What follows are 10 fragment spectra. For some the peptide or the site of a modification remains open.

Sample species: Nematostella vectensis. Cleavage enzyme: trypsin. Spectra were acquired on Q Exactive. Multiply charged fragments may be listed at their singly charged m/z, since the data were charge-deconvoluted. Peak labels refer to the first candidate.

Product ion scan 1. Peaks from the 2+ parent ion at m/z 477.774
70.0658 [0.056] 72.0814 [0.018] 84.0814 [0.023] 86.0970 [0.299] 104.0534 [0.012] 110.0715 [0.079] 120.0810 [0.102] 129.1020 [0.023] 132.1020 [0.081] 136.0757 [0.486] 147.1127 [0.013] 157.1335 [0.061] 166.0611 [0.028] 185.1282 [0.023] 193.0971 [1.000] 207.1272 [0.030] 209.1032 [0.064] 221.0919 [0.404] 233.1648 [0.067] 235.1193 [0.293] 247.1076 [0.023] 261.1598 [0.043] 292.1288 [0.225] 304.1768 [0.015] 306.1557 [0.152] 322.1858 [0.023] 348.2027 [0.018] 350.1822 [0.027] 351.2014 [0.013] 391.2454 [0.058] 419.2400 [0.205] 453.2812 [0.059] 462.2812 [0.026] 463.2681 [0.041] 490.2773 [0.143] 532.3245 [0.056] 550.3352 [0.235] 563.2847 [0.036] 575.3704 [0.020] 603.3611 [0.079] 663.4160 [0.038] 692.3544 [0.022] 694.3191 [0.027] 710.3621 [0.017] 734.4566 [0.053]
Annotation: no ion series assigned
Best match: not identified

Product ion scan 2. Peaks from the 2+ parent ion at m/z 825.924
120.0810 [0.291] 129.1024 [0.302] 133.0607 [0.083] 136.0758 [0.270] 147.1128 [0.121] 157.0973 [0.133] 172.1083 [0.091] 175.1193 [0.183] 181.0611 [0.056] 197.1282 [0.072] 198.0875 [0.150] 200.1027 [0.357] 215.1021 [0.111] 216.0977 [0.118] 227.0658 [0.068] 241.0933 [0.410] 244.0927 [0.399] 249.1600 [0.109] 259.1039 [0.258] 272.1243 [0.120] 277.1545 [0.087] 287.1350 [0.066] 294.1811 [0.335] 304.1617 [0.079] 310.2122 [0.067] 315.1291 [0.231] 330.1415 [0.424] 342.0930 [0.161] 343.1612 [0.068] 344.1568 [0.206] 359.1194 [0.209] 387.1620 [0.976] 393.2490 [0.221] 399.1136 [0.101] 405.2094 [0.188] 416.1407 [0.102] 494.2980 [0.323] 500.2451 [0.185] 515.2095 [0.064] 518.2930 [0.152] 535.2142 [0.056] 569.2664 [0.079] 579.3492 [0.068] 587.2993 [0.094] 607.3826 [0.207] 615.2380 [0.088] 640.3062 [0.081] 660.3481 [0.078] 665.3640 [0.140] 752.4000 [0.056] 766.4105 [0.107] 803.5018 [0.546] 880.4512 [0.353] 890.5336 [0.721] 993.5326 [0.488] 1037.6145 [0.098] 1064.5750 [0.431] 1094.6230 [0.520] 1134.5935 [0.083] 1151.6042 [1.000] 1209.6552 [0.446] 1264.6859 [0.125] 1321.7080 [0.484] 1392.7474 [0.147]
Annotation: 175.1193 y1, 304.1617 y2, 405.2094 y3, 518.2930 y4, 665.3640 y5, 766.4105 y6, 880.4512 y7, 993.5326 y8, 1064.5750 y9, 1151.6042 y10, 1264.6859 y11, 1321.7080 y12, 1392.7474 y13, 259.1039 b2, 330.1415 b3, 387.1620 b4, 500.2451 b5, 287.1350 y2-NH3, 752.4000 y14-NH3²⁺, 241.0933 b2-H2O, 569.2664 b6-H2O, 640.3062 b7-H2O, 172.1083 internal QA-CO, 198.0875 internal NT-H2O, 200.1027 internal QA, 216.0977 internal NT, 120.0810 imm F
Best match: [+43.0058]-SQAGLSALNTFLTER 0.90

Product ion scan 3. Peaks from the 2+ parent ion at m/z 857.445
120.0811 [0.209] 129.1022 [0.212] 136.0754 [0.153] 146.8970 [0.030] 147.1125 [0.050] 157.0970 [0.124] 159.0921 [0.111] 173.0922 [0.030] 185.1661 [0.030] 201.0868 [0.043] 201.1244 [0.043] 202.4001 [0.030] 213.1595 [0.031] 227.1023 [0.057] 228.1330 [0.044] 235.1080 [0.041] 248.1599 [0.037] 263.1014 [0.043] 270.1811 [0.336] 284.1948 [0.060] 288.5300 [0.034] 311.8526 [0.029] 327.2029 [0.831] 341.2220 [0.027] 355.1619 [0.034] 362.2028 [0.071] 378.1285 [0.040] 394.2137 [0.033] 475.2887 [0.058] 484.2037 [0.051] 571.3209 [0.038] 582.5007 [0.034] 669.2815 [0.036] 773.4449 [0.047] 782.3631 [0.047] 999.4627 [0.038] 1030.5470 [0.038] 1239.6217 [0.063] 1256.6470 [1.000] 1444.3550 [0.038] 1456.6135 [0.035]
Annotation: 147.1125 y1, 248.1599 y2, 362.2028 y3, 475.2887 y4, 773.4449 y7, 1030.5470 y9, 1256.6470 y11, 157.0970 b1, 270.1811 b2, 327.2029 b3, 129.1022 a1, 173.0922 internal EA-CO, 201.0868 internal EA, 227.1023 internal PE, 228.1330 internal NI, 355.1619 internal PEQ, 484.2037 internal PEQE, 669.2815 internal PEQEAN
Best match: [+43.0058]-LLGMPEQEANIINTK 0.90

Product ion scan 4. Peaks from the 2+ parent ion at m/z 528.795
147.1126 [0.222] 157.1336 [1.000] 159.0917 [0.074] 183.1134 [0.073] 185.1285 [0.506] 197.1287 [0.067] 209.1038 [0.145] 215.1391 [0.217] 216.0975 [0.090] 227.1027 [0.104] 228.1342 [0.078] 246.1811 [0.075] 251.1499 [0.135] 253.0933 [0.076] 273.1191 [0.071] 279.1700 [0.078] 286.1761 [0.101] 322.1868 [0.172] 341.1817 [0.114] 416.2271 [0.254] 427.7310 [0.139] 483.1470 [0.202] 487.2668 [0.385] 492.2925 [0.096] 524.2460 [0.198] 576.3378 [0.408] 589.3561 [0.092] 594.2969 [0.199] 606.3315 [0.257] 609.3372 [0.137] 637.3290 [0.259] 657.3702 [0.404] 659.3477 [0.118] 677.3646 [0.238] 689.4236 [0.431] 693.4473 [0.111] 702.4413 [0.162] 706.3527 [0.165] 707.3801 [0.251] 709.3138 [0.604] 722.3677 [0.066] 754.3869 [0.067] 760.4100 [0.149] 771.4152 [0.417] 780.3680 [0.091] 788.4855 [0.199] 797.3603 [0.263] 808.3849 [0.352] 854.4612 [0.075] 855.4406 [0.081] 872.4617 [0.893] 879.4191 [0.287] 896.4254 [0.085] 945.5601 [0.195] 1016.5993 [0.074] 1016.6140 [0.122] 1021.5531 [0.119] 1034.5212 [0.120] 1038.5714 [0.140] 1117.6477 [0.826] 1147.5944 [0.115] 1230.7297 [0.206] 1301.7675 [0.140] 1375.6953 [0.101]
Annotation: 279.1700 y2, 416.2271 y3, 487.2668 y4, 657.3702 y6, 771.4152 y7, 872.4617 y8, 185.1285 b2, 286.1761 b3, 754.3869 y7-NH3, 855.4406 y8-NH3, 427.7310 y8-H2O²⁺, 760.4100 b8-H2O, 157.1336 a2, 273.1191 internal TNG, 322.1868 internal IAH
Best match: ALTNGIAHLF 0.99

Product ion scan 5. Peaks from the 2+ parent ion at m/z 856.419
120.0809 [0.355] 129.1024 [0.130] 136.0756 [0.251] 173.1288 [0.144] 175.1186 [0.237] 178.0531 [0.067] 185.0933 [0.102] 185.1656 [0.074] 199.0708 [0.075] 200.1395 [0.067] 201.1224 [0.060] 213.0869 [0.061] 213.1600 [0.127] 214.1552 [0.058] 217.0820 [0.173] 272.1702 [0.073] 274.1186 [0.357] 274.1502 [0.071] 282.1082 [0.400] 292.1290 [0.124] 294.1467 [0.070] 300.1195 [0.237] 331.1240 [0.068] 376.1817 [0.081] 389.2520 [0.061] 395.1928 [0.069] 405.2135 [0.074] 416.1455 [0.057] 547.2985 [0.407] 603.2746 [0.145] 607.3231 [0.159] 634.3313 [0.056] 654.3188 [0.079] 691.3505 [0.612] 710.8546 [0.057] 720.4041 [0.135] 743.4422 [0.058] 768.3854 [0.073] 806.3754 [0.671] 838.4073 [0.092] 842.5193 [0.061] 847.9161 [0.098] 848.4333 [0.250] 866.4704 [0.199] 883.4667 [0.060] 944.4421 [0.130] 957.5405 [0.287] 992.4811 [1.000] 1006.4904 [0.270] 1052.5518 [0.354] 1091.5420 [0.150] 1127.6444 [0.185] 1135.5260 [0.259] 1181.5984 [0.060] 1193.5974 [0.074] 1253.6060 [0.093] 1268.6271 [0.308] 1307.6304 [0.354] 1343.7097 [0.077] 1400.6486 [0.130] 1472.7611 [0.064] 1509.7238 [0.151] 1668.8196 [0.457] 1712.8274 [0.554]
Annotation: 175.1186 y1, 389.2520 y3, 768.3854 y6, 992.4811 y8, 1091.5420 y9, 1307.6304 y11, 654.3188 y11²⁺, 710.8546 y12²⁺, 292.1290 b2, 405.2135 b3, 944.4421 b8, 838.4073 y7-NH3, 274.1186 b2-H2O, 603.2746 b5-H2O, 847.9161 p-NH3²⁺, 120.0809 imm F, 136.0756 imm Y
Best match: [+43.0058]-TFIDTVHSYSETIR 0.85 or something unlisted 0.15

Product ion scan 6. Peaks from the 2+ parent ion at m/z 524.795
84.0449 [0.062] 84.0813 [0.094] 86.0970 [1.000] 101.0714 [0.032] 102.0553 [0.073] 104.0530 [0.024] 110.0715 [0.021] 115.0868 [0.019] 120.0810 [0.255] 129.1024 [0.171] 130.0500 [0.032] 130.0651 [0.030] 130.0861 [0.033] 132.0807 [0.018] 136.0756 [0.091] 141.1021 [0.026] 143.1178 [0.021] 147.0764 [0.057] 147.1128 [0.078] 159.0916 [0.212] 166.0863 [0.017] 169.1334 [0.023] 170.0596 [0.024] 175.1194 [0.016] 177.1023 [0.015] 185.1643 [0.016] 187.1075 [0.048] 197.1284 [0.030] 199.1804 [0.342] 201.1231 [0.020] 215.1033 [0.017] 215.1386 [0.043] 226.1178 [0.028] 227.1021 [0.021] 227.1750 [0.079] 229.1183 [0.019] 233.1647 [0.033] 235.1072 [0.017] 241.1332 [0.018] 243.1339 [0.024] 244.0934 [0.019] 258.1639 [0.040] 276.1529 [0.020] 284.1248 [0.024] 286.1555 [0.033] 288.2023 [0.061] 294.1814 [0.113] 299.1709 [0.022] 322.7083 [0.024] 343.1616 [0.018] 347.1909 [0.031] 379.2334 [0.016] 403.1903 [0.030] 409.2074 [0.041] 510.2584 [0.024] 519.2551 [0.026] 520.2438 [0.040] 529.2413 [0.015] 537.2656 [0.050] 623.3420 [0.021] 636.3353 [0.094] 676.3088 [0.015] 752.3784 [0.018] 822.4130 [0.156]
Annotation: 147.1128 y1, 294.1814 y2, 409.2074 y3, 537.2656 y4, 636.3353 y5, 822.4130 y6, 227.1750 b2, 129.1024 y1-H2O, 130.0861 y1-NH3, 519.2551 y4-H2O, 520.2438 y4-NH3, 199.1804 a2, 244.0934 internal QD, 286.1555 internal WV, 343.1616 internal VQD, 529.2413 internal WVQD, 84.0449 imm Q-NH3, 84.0813 imm K-NH3, 86.0970 imm L/I, 101.0714 imm Q, 120.0810 imm F, 159.0916 imm W
Best match: LLWVQDFK 0.99

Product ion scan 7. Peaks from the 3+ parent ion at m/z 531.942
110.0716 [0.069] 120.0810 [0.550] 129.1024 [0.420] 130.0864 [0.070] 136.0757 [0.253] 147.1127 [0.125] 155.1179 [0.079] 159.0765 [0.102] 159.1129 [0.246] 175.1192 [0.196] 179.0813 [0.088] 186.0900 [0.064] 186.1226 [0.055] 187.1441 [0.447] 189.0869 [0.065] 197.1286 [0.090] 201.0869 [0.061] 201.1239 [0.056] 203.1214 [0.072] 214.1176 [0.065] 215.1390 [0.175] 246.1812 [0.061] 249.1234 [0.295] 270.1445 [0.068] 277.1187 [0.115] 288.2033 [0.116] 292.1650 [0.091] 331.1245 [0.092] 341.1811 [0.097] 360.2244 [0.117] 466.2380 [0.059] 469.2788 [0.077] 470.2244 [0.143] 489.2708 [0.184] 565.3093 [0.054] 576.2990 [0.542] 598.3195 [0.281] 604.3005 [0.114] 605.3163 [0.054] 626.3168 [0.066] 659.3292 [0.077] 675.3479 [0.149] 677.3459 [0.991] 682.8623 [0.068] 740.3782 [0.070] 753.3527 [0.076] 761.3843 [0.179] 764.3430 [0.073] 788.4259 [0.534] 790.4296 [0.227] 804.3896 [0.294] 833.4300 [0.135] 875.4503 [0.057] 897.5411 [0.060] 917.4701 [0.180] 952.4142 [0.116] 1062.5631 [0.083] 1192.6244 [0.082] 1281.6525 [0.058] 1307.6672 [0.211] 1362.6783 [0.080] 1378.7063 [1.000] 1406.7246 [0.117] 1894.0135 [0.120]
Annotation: 147.1127 y1, 246.1812 y2, 360.2244 y3, 489.2708 y4, 576.2990 y5, 677.3459 y6, 790.4296 y7, 675.3479 b6, 804.3896 b7, 917.4701 b8, 129.1024 y1-H2O, 130.0864 y1-NH3, 659.3292 y6-H2O, 179.0813 a1, 270.1445 internal PTA, 331.1245 internal SEN, 341.1811 internal PTAA, 470.2244 internal PTAAE, 136.0757 imm Y
Best match: [+43.0058]-YKPTAAEITSENVK 0.30 or something unlisted 0.70

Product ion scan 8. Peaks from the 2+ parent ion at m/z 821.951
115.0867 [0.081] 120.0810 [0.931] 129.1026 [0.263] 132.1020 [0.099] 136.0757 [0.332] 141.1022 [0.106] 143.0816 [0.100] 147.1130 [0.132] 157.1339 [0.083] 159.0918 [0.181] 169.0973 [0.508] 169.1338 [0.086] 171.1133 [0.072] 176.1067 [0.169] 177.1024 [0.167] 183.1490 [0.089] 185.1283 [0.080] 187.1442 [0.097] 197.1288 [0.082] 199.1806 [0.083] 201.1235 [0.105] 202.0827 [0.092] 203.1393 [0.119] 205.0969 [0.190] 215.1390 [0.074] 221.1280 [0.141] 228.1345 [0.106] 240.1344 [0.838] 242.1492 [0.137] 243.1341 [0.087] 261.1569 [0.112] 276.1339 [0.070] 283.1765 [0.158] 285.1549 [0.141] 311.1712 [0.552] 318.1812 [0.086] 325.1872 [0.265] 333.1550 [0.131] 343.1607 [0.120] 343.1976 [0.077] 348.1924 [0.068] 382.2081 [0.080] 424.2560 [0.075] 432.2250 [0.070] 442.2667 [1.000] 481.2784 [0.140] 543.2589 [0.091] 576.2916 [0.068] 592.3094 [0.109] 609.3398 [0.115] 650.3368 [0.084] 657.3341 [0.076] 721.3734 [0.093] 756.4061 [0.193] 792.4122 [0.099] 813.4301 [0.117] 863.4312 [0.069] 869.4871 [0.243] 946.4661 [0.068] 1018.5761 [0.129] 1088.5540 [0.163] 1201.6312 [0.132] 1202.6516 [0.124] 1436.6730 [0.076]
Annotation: 132.1020 y1, 203.1393 y2, 442.2667 y5, 205.0969 b2, 333.1550 b3, 657.3341 b6, 813.4301 b8, 1088.5540 b10, 1201.6312 b11, 185.1283 y2-H2O, 177.1024 a2, 240.1344 internal PAA, 285.1549 internal VQG, 311.1712 internal PAAA, 325.1872 internal QPV, 382.2081 internal PVQG, 432.2250 internal GVQF, 481.2784 internal PVQGV, 609.3398 internal PVQGVQ, 120.0810 imm F
Best match: GFQPVQGVQFIPAAAI 0.98

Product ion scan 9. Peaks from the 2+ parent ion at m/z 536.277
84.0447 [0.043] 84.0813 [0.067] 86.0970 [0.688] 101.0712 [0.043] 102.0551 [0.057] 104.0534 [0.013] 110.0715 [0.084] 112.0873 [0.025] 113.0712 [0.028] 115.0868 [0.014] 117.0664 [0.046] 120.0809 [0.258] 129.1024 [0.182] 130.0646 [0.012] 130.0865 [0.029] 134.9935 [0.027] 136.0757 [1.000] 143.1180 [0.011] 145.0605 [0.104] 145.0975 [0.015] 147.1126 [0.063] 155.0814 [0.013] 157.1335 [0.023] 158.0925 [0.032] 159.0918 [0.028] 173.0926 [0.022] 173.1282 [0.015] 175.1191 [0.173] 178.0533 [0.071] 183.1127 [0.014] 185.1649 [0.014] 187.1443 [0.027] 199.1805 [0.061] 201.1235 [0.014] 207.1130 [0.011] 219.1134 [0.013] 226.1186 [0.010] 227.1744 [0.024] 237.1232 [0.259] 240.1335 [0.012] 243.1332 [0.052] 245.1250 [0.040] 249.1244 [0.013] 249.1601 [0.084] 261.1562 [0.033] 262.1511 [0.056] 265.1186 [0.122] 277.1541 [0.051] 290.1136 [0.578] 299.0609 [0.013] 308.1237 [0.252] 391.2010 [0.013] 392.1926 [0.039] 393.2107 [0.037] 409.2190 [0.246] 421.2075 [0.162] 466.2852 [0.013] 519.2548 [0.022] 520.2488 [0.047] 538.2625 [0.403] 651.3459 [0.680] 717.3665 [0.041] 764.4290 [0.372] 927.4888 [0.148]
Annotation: 175.1191 y1, 262.1511 y2, 409.2190 y3, 538.2625 y4, 651.3459 y5, 764.4290 y6, 927.4888 y7, 145.0605 b1, 308.1237 b2, 421.2075 b3, 158.0925 y1-NH3, 245.1250 y2-NH3, 392.1926 y3-NH3, 520.2488 y4-H2O, 290.1136 b2-H2O, 117.0664 a1, 393.2107 a3, 199.1805 internal LL-CO, 227.1744 internal LL, 243.1332 internal LE, 249.1601 internal YL-CO, 277.1541 internal YL, 84.0447 imm E-H2O, 86.0970 imm L/I, 102.0551 imm E, 112.0873 imm R-NH3, 120.0809 imm F, 136.0757 imm Y
Best match: [+43.0058]-TYLLEFSR 0.90

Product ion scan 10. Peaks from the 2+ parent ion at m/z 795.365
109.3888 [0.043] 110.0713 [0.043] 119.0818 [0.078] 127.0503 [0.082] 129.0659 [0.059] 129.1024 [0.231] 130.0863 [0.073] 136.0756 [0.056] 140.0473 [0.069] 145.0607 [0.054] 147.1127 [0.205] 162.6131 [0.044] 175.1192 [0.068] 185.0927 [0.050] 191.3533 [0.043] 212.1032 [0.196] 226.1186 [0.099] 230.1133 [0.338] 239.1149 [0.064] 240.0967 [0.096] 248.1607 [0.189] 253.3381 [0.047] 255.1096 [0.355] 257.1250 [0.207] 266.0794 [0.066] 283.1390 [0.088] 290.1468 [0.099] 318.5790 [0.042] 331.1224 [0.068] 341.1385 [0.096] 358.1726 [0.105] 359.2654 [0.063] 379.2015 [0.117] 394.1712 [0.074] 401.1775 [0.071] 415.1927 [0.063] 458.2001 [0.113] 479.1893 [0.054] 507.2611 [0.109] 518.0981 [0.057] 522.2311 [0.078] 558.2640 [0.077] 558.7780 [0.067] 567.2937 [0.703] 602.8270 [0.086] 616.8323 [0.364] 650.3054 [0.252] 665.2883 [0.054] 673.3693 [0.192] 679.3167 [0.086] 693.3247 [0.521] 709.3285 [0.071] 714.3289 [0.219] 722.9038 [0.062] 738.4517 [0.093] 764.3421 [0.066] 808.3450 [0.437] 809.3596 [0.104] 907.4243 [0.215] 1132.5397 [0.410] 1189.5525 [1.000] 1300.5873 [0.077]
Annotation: 147.1127 y1, 248.1607 y2, 379.2015 y3, 507.2611 y4, 693.3247 y6, 808.3450 y7, 907.4243 y8, 1132.5397 y10, 1189.5525 y11, 145.0607 b1, 401.1775 b3, 458.2001 b4, 129.1024 y1-H2O, 130.0863 y1-NH3, 1300.5873 y12-NH3, 650.3054 y12-H2O²⁺, 714.3289 y13-H2O²⁺, 255.1096 b2-H2O, 226.1186 internal PQ, 257.1250 internal QQ, 283.1390 internal QGP
Best match: [+43.0058]-TQQGPQVDGEQMTK 0.90